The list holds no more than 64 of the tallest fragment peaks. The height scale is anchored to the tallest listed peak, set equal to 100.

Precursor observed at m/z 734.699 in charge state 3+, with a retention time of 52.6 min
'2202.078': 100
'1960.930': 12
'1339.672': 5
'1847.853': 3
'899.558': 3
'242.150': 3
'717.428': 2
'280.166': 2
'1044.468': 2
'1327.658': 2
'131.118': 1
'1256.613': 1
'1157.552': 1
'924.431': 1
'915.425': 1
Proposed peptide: LQLDNQYAVLENQKSSHSQ
Est. probability: 0.90
Modified residues: none
Chemical formula: C93H148N28O34
Matched intensity: 91%
Backbone bonds with an ion: 7 of 18
Protein: Protein CDV3 homolog (CDV3, Q9UKY7)
Measured neutral mass: 2201.075 Da
Matched peaks: 242.150 (b2); 915.425 (y8); 924.431 (y16^2+); 1044.468 (y9); 1157.552 (y10); 1256.613 (y11); 1327.658 (y12); 1847.853 (y16); 1960.930 (y17); 2202.078 (parent)

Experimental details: This one is from Homo sapiens. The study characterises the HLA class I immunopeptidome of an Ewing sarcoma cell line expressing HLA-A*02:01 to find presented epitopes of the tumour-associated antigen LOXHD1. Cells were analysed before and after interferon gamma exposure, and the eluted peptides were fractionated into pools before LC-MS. Recorded for this sample: run type: fraction series; strain: SK-N-MC expressing HLA-A*02:01; material: cells; health: Ewing sarcoma; treatment: untreated; extract: HLA class I peptides (bb7.2 immunoprecipitation); fraction: 8. Keep in mind that nobody digested this sample with a protease before measuring it. Spectra from Orbitrap Fusion.